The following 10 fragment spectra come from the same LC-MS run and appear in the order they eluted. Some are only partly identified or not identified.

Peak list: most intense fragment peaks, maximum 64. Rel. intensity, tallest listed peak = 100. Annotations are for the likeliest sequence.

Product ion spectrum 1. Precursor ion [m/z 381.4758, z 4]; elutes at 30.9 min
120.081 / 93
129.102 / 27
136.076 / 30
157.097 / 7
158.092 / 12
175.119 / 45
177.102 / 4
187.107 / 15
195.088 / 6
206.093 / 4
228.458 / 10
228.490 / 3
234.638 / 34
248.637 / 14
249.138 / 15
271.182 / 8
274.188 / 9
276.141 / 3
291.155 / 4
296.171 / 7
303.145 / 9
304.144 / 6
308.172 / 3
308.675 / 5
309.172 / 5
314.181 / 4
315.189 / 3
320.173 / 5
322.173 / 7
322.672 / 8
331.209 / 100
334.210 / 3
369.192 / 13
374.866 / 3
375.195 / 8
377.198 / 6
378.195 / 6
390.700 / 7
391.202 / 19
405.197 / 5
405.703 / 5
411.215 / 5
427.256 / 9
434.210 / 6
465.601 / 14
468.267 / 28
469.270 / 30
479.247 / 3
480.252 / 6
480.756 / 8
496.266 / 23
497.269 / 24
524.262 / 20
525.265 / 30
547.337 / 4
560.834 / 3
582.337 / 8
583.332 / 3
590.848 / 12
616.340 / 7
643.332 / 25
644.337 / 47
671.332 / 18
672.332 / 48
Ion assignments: 175.119: y1 +R, 271.182: y4²⁺ +LRP, 547.337: y9²⁺, 590.848: y10²⁺ +S, 465.601: y12³⁺ +DV, 158.092: y1-NH3, 582.337: y10-NH3²⁺
Rank 1: KDVSGPLRELRPR
Probability: 0.90
PTMs: none | Molecular formula: C65H115N23O19 | Calculated monoisotopic mass: 1521.8740 Da | Intensity explained: 11% | Precursor neutral mass: 1521.874 Da
Probably mixed in: YRGFFHGVR (3+), giving 274.188: y2, 320.173: b2, 331.209: y3, 468.267: y4, 524.262: b4, 671.332: b5

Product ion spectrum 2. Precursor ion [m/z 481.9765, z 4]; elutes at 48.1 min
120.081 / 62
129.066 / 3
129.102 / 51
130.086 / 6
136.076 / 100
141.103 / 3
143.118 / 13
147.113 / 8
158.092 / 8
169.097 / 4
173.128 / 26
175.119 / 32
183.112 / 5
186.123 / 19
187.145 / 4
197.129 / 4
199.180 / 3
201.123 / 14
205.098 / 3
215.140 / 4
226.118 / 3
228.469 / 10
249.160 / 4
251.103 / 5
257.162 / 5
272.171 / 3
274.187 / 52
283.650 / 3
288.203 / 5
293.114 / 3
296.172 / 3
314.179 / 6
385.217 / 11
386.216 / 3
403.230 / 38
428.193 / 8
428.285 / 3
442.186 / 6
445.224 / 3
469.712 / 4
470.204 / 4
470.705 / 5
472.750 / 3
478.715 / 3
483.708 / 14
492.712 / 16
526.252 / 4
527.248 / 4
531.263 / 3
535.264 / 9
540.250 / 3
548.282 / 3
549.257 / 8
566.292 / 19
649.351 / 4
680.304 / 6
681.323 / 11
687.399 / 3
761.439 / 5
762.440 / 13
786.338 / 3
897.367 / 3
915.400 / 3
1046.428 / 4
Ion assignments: 175.119: y1 +R, 274.187: y2 +V, 403.230: y3 +E, 566.292: y4 +Y, 283.650: y4²⁺, 681.323: y5 +D, 186.123: b2 +GK, 314.179: b3 +Q, 445.224: b4 +M, 442.186: b8²⁺, 492.712: b9²⁺ +T, 549.257: b10²⁺ +L, 680.304: b12²⁺ +FD, 158.092: y1-NH3, 257.162: y2-NH3, 385.217: y3-H2O, 548.282: y4-H2O, 169.097: b2-NH3, 296.172: b3-H2O, 428.193: b4-NH3, 483.708: b9-H2O²⁺, 540.250: b10-H2O²⁺, 187.145: int TL-CO, 197.129: int TL-H2O, 215.140: int TL, 293.114: int YE, 120.081: Imm-F, 136.076: Imm-Y
Rank 1: GKQMEDGHTLFDYEVR
Probability: 0.99
PTMs: none | Molecular formula: C83H125N23O28S | Calculated monoisotopic mass: 1923.8785 Da | Intensity explained: 65% | Precursor neutral mass: 1923.877 Da

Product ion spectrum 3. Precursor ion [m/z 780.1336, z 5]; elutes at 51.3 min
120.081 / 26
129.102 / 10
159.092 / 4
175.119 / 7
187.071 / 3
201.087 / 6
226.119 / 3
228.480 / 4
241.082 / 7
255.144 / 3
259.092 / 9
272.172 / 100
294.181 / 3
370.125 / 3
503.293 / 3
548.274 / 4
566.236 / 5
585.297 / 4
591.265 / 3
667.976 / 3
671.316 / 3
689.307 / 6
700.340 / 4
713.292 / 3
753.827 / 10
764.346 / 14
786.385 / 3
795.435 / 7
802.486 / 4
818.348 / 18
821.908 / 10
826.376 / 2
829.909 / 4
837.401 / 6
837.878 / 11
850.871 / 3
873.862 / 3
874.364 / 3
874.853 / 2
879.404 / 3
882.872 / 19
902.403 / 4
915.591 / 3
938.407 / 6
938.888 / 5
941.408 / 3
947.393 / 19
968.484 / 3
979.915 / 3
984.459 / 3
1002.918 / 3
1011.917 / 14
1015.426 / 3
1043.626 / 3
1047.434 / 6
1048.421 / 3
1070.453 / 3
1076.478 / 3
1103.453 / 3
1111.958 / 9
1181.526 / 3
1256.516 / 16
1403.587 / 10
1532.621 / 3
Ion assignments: 175.119: y1 +R, 272.172: y2 +P, 700.340: y6, 837.401: y7 +H, 984.459: y8 +F, 671.316: y11²⁺ +EDL, 764.346: y13²⁺ +GE, 837.878: y14²⁺ +F, 902.403: y15²⁺ +E, 689.307: b12²⁺, 753.827: b13²⁺ +E, 818.348: b14²⁺ +E, 882.872: b15²⁺ +E, 947.393: b16²⁺ +E, 1011.917: b17²⁺ +E, 1047.434: b18²⁺ +A, 1111.958: b19²⁺ +E, 255.144: y2-NH3, 873.862: b15-H2O²⁺, 874.364: b15-NH3²⁺, 938.888: b16-NH3²⁺, 1002.918: b17-H2O²⁺, 1103.453: b19-NH3²⁺, 187.071: int GE, 201.087: int EA, 241.082: int EE-H2O, 259.092: int EE, 120.081: Imm-F
Rank 1: KSSVM[+15.9949]RENENGEEEEEEAEFGEEDLFHQQGDPR
Probability: 0.90
PTMs: oxidation on M5 | Molecular formula: C159H238N46O67S | Calculated monoisotopic mass: 3895.6351 Da | Intensity explained: 68% | Precursor neutral mass: 3895.632 Da

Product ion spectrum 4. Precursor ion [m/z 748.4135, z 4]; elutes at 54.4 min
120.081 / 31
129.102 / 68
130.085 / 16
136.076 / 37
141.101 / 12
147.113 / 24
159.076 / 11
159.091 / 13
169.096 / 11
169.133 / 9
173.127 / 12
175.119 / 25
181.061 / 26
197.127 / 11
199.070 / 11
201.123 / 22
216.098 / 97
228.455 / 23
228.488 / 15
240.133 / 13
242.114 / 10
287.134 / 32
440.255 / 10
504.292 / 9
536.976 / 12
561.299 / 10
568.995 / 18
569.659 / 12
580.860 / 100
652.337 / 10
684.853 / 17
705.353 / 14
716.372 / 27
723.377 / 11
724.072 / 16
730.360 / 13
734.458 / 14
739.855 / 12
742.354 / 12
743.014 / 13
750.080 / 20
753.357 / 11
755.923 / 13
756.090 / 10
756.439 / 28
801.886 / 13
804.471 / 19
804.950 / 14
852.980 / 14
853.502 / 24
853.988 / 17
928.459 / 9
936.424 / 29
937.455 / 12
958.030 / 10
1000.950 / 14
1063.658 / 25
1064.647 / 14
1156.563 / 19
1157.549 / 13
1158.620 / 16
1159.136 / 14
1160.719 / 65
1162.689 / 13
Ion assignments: 147.113: y1 +K, 1063.658: y10, 1160.719: y11 +P, 580.860: y11²⁺, 216.098: b2 +SQ, 287.134: b3 +A, 129.102: y1-H2O, 130.085: y1-NH3, 199.070: b2-NH3, 242.114: int PGS
Rank 1: SQASTTVDINTQVEKEVPPGSAIIHIKK
Probability: 0.60
Precursor neutral mass: 2989.625 Da

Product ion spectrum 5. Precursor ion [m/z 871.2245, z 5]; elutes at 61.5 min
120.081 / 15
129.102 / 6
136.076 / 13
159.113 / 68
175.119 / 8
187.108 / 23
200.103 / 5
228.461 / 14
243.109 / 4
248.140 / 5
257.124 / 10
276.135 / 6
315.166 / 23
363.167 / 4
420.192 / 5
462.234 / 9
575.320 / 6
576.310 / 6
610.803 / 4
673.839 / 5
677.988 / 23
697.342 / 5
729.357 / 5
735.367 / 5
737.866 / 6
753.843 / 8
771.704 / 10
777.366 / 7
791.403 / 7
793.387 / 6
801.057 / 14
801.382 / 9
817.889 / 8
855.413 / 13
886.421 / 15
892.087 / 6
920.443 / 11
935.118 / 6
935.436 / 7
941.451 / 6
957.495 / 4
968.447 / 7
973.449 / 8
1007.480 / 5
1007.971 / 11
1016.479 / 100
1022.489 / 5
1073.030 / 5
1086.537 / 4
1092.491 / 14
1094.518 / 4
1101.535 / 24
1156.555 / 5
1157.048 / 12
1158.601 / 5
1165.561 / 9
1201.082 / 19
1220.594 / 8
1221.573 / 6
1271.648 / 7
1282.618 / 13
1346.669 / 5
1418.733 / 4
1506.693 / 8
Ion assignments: 175.119: y1 +R, 576.310: y5, 791.403: y7 +SQ, 920.443: y8 +E, 1092.491: y10 +GD, 1220.594: y11 +K, 610.803: y11²⁺, 1506.693: y14 +GND, 753.843: y14²⁺, 817.889: y15²⁺ +K, 886.421: y16²⁺ +H, 1016.479: y18²⁺ +PY, 677.988: y18³⁺, 1073.030: y19²⁺ +I, 1101.535: y20²⁺ +G, 1165.561: y21²⁺ +Q, 1201.082: y22²⁺ +A, 801.057: y22³⁺, 1282.618: y23²⁺ +Y, 855.413: y23³⁺, 187.108: b2 +SV, 315.166: b3 +Q, 462.234: b4 +F, 575.320: b5 +L, 1271.648: b11, 1418.733: b12 +F, 1007.480: y18-H2O²⁺, 1007.971: y18-NH3²⁺, 1156.555: y21-H2O²⁺, 1157.048: y21-NH3²⁺, 159.113: a2, 200.103: int AQ, 243.109: int NQ, 248.140: int QF-CO, 257.124: int QQ, 276.135: int QF, 363.167: int QYA, 697.342: int PYHKGN, 120.081: Imm-F, 136.076: Imm-Y
Rank 1: SVQFLIQHGFNFNQQYAQGIPYHKGNDKGDESQSQSVR
Probability: 0.99
PTMs: none | Molecular formula: C191H283N57O61 | Calculated monoisotopic mass: 4351.0795 Da | Intensity explained: 79% | Precursor neutral mass: 4351.086 Da

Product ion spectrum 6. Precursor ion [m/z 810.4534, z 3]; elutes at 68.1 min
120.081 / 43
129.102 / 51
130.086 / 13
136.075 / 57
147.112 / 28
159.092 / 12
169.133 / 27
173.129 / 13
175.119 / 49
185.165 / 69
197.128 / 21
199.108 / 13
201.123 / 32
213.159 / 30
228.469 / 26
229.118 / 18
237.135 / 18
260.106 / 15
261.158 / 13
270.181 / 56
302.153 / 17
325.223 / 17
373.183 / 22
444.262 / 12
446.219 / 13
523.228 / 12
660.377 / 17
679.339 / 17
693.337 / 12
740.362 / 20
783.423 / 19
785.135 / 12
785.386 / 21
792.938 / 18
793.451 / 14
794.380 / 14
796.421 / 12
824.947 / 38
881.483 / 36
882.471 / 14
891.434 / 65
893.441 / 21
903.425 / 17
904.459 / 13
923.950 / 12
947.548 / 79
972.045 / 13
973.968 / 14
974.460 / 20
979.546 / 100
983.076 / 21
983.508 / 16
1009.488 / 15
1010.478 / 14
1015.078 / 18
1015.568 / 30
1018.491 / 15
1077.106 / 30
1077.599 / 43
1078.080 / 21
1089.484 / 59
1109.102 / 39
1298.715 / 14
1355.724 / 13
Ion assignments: 147.112: y1 +K, 660.377: y6, 444.262: y8²⁺ +QV, 796.421: y14²⁺, 824.947: y15²⁺ +G, 881.483: y16²⁺ +L, 979.546: y18²⁺ +PV, 1015.078: y19²⁺ +A, 1109.102: y21²⁺ +GM, 213.159: b2 +VL, 270.181: b3 +G, 129.102: y1-H2O, 130.086: y1-NH3, 947.548: y18-CH4SO²⁺, 185.165: a2, 260.106: int GMA, 302.153: int LGM, 679.339: int PPQEQV
Rank 1: VLGMAPVLGPRPPQEQVGPLM[+15.9949]VK
Probability: 0.90
PTMs: oxidation on M21 | Molecular formula: C109H185N29O29S2 | Calculated monoisotopic mass: 2428.3334 Da | Intensity explained: 39% | Precursor neutral mass: 2428.338 Da
Probably mixed in: DILKEM[+15.9949]FPYEASTPTGISASCR (3+), giving 175.119: y1, 229.118: b2, 523.228: y5, 693.337: y7, 794.380: y8, 891.434: y9, 893.441: b7

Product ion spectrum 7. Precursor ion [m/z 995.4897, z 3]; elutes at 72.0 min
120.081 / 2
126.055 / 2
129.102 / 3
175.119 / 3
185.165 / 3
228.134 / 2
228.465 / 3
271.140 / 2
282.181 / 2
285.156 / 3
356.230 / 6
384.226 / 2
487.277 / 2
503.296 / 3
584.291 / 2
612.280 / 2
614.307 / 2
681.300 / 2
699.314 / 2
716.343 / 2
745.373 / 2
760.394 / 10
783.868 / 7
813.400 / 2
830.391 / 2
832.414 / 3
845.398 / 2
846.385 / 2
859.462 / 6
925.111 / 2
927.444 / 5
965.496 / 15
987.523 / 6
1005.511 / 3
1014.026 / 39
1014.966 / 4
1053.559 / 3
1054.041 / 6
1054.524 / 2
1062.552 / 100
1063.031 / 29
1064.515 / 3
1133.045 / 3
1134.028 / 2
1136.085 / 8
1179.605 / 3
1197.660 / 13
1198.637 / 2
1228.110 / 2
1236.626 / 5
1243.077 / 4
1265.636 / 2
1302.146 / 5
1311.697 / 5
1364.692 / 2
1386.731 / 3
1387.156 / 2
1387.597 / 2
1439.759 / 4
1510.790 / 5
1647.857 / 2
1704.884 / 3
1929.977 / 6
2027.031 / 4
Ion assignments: 175.119: y1 +R, 745.373: y7, 832.414: y8 +S, 783.868: y14²⁺, 1014.966: y18²⁺, 1064.515: y19²⁺ +V, 1133.045: y20²⁺ +H, 1243.077: y22²⁺ +GY, 282.181: b3-H2O, 185.165: a2, 120.081: Imm-F
Rank 1: VLSSLGYHVVTFDYRGWGDSVGTPSER
Probability: 0.90
PTMs: none | Molecular formula: C134H198N36O42 | Calculated monoisotopic mass: 2983.4464 Da | Intensity explained: 9% | Precursor neutral mass: 2983.447 Da
Probably mixed in: GVGGLMNSFPPPQGHAQNPLQVGAELQSR (3+), giving 271.140: b4, 384.226: b5, 503.296: y4, 716.343: b8, 760.394: y7, 859.462: y8, 987.523: y9, 1197.660: y11, 1311.697: y12, 1439.759: y13, 1510.790: y14, 1647.857: y15, 1704.884: y16, 1929.977: y18, 2027.031: y19

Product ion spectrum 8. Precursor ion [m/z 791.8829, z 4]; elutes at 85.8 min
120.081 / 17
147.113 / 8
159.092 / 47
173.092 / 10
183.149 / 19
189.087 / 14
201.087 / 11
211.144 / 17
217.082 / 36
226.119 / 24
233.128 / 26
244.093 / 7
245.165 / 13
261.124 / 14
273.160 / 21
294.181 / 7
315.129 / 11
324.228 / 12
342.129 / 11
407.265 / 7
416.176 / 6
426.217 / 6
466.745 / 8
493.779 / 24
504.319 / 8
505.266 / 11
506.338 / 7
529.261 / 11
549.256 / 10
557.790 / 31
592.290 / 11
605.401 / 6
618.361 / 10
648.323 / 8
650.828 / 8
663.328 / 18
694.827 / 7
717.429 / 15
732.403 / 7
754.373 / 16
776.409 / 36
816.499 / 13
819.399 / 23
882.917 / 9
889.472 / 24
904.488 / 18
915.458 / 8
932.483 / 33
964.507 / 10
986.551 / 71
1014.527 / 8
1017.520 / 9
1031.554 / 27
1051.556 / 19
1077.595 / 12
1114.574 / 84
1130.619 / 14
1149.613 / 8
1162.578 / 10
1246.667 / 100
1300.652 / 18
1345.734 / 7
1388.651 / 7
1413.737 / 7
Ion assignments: 147.113: y1 +K, 1388.651: y12, 694.827: y12²⁺, 882.917: y15²⁺ +FQT, 1162.578: y20²⁺, 217.082: b2 +SE, 819.399: b22³⁺, 189.087: a2, 120.081: Imm-F
Rank 1: SEVPEDLAGFIELFQTPSHTKESMTNEK
Probability: 0.60
Precursor neutral mass: 3163.502 Da
Probably mixed in: AENPGGPPVLVVPYPILASGETAK (3+), giving 201.087: b2, 315.129: b3, 505.266: y5, 592.290: y6, 663.328: y7, 932.483: b10, 986.551: y10, 1031.554: b11, 1130.619: b12, 1149.613: y11, 1246.667: y12, 1345.734: y13

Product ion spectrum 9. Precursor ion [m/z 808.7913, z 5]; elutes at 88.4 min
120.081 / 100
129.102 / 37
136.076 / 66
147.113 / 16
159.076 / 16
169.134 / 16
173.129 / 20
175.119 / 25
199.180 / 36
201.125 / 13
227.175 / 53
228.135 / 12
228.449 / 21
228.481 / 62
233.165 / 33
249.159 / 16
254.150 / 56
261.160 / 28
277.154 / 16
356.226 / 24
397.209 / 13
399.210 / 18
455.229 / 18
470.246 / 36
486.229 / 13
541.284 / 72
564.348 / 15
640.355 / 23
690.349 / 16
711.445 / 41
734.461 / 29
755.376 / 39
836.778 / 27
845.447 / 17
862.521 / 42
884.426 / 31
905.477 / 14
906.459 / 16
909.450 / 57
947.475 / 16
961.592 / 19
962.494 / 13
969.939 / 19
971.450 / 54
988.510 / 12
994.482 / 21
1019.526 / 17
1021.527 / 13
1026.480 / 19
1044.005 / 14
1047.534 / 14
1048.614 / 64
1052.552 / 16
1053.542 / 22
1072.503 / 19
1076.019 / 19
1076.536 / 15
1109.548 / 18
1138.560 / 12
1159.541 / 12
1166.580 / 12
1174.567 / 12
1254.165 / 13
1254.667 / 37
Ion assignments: 175.119: y1 +R, 399.210: y3 +SH, 470.246: y4 +A, 541.284: y5 +A, 640.355: y6 +V, 755.376: y7 +D, 884.426: y8 +E, 971.450: y9 +S, 486.229: y9²⁺, 1072.503: y10 +T, 1159.541: y11 +S, 159.076: b2 +AS, 1076.536: b18²⁺, 254.150: b3-H2O, 120.081: Imm-F, 136.076: Imm-Y
Rank 1: ASLFTEEEAEQYKQDLIRELELMNSTSEDVAASHR
Probability: 0.90
PTMs: none | Molecular formula: C171H271N47O64S | Calculated monoisotopic mass: 4038.9117 Da | Intensity explained: 35% | Precursor neutral mass: 4038.920 Da
Probably mixed in: SDGIKGLYQGFNVSVQGIIIYR (3+), giving 564.348: y4, 734.461: y6, 962.494: b9, 1048.614: y9, 1166.580: b11

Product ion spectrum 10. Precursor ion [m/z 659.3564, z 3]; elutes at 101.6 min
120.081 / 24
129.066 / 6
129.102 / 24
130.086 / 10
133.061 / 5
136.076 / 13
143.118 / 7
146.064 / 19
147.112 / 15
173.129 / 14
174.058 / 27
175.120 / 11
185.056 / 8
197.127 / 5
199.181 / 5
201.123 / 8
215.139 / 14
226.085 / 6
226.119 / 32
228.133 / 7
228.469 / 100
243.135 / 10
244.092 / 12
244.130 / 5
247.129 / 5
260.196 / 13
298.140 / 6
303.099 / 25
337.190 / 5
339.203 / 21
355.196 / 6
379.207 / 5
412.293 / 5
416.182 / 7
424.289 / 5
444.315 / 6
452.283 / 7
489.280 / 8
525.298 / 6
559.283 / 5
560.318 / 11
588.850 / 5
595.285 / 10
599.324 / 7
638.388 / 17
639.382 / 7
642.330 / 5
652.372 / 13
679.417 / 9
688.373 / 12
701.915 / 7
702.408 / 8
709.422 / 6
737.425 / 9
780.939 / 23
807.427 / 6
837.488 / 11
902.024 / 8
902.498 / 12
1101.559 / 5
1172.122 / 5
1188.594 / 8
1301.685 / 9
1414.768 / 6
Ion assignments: 147.112: y1 +K, 260.196: y2 +L, 444.315: y4 +AL, 652.372: y12²⁺, 701.915: y13²⁺ +V, 737.425: y14²⁺ +A, 780.939: y15²⁺ +S, 837.488: y16²⁺ +L, 174.058: b1 +[+42.0106]-M, 303.099: b2 +E, 416.182: b3 +L, 129.102: y1-H2O, 130.086: y1-NH3, 146.064: a1, 228.133: int AVG, 120.081: Imm-F
Rank 1: [+42.0106]-MELSAVGERVFAAEALLK
Probability: 0.99
PTMs: acetylation on the N-terminus | Molecular formula: C88H146N22O27S | Calculated monoisotopic mass: 1975.0448 Da | Intensity explained: 32% | Precursor neutral mass: 1975.047 Da

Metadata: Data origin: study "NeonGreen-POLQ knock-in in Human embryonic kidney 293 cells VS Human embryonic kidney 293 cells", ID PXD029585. Sampled organism(s): Homo sapiens. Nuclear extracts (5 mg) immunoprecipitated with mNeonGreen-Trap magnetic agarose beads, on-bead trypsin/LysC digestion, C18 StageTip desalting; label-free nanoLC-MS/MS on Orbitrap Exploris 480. Experimental condition: strain: HEK-293T; material: nuclear extract; extract: mNeonGreen-Trap immunoprecipitation. Digestion enzyme: trypsin. Peptides were fragmented with HCD and the spectra were recorded on Orbitrap Exploris 480.